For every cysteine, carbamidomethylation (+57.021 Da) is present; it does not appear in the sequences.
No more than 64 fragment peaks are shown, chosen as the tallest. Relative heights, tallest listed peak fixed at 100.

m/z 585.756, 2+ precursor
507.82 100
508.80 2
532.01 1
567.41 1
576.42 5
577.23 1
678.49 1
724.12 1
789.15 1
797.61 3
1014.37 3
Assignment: GVPYDYDDAR
Confidence: weak, 60%
Ion assignments: y8++ at 507.82 | y8 at 1014.37

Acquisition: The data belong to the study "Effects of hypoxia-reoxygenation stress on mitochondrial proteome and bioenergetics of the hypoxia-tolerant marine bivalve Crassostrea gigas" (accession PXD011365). Sampled organism(s): Magallana gigas. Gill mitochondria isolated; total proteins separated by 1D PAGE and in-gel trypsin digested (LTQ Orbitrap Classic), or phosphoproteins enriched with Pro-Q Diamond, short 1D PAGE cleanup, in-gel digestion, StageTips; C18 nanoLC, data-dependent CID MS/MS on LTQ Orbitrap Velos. Digestion was done with trypsin. Expect fragment mass errors of up to 0.5 m/z.